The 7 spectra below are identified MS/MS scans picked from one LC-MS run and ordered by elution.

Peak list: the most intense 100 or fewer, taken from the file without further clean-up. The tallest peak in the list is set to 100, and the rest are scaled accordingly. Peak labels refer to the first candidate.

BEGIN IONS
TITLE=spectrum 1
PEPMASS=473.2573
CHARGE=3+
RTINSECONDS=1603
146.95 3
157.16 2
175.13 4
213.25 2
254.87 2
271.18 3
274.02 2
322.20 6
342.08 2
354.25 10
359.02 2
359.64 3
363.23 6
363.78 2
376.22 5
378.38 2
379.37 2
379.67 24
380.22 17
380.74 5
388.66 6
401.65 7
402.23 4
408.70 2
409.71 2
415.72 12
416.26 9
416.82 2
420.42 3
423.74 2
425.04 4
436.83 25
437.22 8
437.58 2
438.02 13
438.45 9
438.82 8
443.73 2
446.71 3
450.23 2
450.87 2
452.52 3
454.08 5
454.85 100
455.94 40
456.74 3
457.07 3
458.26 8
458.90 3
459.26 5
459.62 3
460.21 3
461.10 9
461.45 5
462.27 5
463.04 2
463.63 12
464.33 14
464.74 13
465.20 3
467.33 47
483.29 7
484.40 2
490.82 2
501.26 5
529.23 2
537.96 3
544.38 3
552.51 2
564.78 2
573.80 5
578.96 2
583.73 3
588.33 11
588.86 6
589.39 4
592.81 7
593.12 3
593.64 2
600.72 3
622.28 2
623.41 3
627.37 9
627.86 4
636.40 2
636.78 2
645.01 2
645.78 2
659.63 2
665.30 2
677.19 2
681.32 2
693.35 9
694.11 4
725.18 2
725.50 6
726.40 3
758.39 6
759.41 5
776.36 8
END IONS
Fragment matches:
501.26,y5+
588.33,y6+ +S
725.50,y7+ +H
693.35,b7+
415.72,b8++ +H
354.25,y7-H2O++
627.37,b13-H2O++
467.33,precursor-H2O+++
726.40,y7+ iso1
Suggested sequence: RDGPGPLHSPAVSK
How sure: very strong
Modifications: none
Elemental formula: C61H100N20O19
Calculated monoisotopic mass: 1416.7474 Da
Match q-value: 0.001
Stretches of unproven order: R1-L7, P10-K14

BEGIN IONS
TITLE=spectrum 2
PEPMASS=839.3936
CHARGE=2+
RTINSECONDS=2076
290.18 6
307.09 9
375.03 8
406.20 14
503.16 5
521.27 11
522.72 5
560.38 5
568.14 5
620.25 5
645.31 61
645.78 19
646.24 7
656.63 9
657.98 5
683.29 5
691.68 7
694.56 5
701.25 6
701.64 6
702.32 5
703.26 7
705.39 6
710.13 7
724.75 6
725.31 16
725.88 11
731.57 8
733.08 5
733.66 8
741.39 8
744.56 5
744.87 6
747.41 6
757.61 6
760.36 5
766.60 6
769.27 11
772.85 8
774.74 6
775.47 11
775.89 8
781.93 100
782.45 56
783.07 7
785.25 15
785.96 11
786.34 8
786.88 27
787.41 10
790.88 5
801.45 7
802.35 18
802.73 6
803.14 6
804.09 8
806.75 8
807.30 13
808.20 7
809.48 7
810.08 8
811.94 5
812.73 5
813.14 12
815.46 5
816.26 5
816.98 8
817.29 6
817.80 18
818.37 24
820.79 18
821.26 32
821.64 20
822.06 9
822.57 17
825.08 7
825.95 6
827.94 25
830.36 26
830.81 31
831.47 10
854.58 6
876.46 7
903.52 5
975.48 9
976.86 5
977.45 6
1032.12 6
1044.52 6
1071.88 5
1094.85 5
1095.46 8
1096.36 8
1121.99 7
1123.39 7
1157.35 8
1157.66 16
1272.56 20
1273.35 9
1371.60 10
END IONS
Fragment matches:
307.09,y2+ +C(cam)K
406.20,y3+ +V
521.27,y4+ +D
705.39,y6+ +AI
802.35,y7+ +P
903.52,y8+ +T
645.31,y11++ +TRE
781.93,y14++ +TGD
775.47,b7+
876.46,b8+ +T
1044.52,b10+ +PA
1157.66,b11+ +I
1272.56,b12+ +D
1371.60,b13+ +V
290.18,y2-NH3+
503.16,y4-H2O+
830.81,precursor-H2O++
Suggested sequence: DTGDTRETPAIDVC(cam)K
How sure: very strong
Modifications: carbamidomethylation on C14
Elemental formula: C67H112N20O28S
Calculated monoisotopic mass: 1676.7676 Da
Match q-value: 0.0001
Stretches of unproven order: T2-D4, T5-E7, C14-K15

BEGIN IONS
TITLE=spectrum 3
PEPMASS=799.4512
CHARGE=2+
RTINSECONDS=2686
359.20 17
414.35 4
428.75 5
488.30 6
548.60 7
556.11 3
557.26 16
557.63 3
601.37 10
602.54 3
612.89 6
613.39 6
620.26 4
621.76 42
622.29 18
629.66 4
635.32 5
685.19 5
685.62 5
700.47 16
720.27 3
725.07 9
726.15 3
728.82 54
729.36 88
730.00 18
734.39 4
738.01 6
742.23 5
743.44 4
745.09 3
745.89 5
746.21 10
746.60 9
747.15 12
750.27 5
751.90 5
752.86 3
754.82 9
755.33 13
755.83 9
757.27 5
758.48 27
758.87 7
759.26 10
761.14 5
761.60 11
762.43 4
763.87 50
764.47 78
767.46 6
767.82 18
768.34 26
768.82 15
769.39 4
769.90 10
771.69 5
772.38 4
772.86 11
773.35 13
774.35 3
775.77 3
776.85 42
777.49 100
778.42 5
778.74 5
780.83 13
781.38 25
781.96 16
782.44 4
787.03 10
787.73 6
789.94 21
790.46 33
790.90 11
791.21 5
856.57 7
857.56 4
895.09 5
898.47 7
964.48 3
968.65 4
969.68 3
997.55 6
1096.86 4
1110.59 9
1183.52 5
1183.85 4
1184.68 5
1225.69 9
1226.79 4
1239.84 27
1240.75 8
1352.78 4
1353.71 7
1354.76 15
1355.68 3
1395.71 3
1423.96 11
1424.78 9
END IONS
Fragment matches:
359.20,y3+ +LAR
488.30,y4+ +E
601.37,y5+ +I
700.47,y6+ +V
856.57,y7+ +R
557.26,y9++ +QE
621.76,y10++ +E
613.39,b5+
898.47,b7+ +ER
997.55,b8+ +V
1110.59,b9+ +I
1239.84,b10+ +E
1352.78,b11+ +L
1423.96,b12+ +A
968.65,y8-NH3+
1225.69,y10-NH3+
1353.71,y11-H2O+
1354.76,y11-NH3+
790.46,precursor-H2O++
602.54,y5+ iso1
857.56,y7+ iso1
1226.79,y10-NH3+ iso1
1240.75,b10+ iso1
1355.68,y11-NH3+ iso1
1424.78,b12+ iso1
Suggested sequence: IIEEQERVIELAR
How sure: very strong
Modifications: none
Elemental formula: C69H120N20O23
Calculated monoisotopic mass: 1596.8835 Da
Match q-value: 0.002
Stretches of unproven order: I1-E3

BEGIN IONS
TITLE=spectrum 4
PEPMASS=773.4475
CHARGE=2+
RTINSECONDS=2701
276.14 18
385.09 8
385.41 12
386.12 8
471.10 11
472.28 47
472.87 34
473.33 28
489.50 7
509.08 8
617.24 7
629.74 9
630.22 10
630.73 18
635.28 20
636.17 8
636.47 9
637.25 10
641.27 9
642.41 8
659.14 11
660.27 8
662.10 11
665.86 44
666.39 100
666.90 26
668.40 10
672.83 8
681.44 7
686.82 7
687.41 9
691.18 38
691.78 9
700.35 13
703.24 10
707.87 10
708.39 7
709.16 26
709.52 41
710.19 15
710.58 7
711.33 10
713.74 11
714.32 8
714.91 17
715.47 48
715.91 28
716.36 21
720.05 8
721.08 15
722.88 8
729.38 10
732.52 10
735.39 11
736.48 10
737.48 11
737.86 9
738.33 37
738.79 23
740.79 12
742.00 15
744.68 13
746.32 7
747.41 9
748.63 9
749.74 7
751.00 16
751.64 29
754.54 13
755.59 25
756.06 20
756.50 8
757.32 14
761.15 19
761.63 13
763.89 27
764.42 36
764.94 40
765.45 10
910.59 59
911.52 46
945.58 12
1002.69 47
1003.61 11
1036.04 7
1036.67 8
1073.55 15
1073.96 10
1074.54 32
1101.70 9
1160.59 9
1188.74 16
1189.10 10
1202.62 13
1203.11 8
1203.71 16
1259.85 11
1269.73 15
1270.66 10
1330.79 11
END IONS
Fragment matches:
489.50,y4+
945.58,y8+
1002.69,y9+ +G
1101.70,y10+ +V
1188.74,y11+ +S
1259.85,y12+ +A
1330.79,y13+ +A
666.39,y13++
764.42,precursor-H2O++
1003.61,y9+ iso1
Suggested sequence: NTAASVGEITLKITK
How sure: very strong
Modifications: none
Elemental formula: C67H120N18O23
Calculated monoisotopic mass: 1544.8774 Da
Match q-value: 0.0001
Stretches of unproven order: N1-T2, E8-L11, K12-K15

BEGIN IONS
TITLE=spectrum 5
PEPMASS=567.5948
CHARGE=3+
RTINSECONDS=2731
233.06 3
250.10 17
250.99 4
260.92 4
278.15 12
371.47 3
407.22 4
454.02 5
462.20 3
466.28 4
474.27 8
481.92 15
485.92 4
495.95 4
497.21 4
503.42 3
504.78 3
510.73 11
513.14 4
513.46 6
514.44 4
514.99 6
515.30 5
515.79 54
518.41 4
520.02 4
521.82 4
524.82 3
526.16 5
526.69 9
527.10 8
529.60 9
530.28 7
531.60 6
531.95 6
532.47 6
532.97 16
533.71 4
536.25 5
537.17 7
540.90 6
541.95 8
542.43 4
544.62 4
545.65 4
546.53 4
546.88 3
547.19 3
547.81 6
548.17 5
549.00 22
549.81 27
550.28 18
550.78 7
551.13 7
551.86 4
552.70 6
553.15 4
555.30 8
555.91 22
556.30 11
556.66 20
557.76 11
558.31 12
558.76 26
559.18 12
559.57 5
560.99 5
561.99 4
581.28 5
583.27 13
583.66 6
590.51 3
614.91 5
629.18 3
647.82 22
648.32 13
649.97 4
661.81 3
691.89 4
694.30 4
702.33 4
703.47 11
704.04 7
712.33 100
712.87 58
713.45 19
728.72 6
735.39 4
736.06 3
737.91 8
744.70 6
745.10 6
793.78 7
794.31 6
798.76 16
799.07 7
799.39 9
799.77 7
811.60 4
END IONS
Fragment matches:
466.28,y3+ +YQR
581.28,y4+ +D
526.69,y7++ +RWE
583.27,y8++ +L
647.82,y9++ +E
712.33,y10++ +E
278.15,b2+ +NY
407.22,b3+ +E
536.25,b4+ +E
703.47,y10-H2O++
250.10,a2+
Suggested sequence: NYEELRWEDYQR
How sure: very strong
Modifications: none
Elemental formula: C75H105N21O25
Calculated monoisotopic mass: 1699.7590 Da
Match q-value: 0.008
Stretches of unproven order: N1-Y2, R6-E8, Y10-R12

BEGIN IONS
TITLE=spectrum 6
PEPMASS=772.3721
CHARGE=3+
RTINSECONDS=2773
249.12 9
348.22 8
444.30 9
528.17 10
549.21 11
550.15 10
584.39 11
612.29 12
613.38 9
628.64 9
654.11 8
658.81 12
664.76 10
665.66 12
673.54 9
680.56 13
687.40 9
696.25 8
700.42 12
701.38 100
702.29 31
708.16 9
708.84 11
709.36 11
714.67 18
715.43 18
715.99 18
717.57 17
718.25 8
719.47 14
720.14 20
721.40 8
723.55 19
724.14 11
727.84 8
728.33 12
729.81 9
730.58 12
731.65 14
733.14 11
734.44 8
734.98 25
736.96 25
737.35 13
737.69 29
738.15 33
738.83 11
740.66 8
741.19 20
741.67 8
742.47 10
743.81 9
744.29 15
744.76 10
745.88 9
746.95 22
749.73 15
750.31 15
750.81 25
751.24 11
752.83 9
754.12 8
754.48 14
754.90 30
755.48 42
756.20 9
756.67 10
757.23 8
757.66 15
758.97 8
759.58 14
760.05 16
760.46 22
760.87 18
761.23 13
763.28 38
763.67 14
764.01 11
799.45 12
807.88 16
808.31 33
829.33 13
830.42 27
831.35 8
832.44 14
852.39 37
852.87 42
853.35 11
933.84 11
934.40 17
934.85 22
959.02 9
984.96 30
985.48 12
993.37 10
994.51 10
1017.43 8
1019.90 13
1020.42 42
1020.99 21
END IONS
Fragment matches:
701.38,y6+
829.33,y7+ +Q
750.31,y14++
852.87,y16++ +FG
1020.42,y19++ +ATY
348.22,b3+ +IYA
612.29,b5+ +TY
658.81,b12++
687.40,b13++ +G
808.31,b15++ +LQ
249.12,a2+
702.29,y6+ iso1
Suggested sequence: IYATYFGGDEKAGLQPDNEAR
How sure: very strong
Modifications: none
Elemental formula: C102H151N27O35
Calculated monoisotopic mass: 2314.0866 Da
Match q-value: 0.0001
Stretches of unproven order: I1-Y2, T4-Y5, F6-G7, G8-A12, P16-R21

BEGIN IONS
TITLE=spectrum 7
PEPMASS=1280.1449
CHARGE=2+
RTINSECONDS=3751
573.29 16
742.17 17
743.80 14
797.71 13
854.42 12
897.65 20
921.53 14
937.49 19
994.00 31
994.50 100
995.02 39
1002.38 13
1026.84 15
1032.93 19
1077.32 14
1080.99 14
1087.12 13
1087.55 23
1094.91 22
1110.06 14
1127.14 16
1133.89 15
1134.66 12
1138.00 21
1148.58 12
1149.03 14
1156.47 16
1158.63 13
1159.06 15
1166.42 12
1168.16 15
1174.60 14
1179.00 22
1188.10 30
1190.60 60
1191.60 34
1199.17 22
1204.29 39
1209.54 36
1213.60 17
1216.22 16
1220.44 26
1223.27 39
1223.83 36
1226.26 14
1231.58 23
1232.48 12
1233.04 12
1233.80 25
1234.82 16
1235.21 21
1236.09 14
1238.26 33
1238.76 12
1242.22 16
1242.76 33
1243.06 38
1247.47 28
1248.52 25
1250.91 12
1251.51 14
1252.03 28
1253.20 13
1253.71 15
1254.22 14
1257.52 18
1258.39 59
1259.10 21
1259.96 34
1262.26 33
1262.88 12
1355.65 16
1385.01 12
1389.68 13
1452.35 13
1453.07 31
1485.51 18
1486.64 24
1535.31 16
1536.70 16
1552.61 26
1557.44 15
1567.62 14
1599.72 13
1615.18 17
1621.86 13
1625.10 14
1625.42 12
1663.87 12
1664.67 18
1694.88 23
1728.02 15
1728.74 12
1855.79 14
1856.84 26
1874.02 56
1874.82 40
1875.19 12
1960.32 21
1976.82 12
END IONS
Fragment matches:
1190.60,y10+
1663.87,y15+
1874.02,y17+ +PL
937.49,y17++
994.50,y18++ +L
1223.83,y22++
573.29,b5+
1191.60,y10+ iso1
1874.82,y17+ iso1
Suggested sequence: INMVDLPLGATEDRVC(cam)GTIDIEK
How sure: strong
Modifications: carbamidomethylation on C16
Elemental formula: C108H183N29O38S2
Calculated monoisotopic mass: 2558.2720 Da
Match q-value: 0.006
Stretches of unproven order: N2-D5, P7-L8, G9-D13, R14-K23

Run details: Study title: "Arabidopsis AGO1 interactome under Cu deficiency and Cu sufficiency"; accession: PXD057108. The biological source of the sample is Arabidopsis thaliana. The sample: strain: Col-0; material: seedlings; time: 12 days growth; extract: Strep-Tactin affinity purification of TST-AGO1 complexes. Digestion protease: trypsin. For these measurements the instrument was Orbitrap Fusion and fragmentation was done by CID. Expect fragment mass errors of up to 0.5 m/z.